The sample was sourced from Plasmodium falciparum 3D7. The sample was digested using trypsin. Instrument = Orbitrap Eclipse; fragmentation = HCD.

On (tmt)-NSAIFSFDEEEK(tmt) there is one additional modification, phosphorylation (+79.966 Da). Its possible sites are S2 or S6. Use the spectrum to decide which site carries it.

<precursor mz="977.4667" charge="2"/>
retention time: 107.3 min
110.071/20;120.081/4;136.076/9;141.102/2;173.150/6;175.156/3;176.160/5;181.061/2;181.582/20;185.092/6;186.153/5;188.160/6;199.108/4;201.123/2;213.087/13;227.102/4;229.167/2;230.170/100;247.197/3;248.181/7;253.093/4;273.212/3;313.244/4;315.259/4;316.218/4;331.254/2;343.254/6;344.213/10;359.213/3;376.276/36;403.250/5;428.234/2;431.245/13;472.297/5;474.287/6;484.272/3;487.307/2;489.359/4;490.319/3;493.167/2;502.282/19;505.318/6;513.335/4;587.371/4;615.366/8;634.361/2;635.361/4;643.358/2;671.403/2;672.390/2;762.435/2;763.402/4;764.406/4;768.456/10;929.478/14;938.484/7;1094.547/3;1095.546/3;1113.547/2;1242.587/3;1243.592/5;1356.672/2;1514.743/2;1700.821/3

The evidence from b2 at 431.245, b3 at 502.282 and b4 at 615.366 fits S6 and not S2. The modified site is S6, giving (tmt)-NSAIFS(ph)FDEEEK(tmt).

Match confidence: 0.99
Identified fragments: 120.081 is immonium F, 230.170 is tag ion, 316.218 is a1, 344.213 is b1, 376.276 is y1, 403.250 is a2, 431.245 is b2, 474.287 is a3, 484.272 is b3-H2O, 487.307 is y2-H2O, 502.282 is b3, 505.318 is y2, 587.371 is a4, 615.366 is b4, 634.361 is y3, 762.435 is b5, 763.402 is y4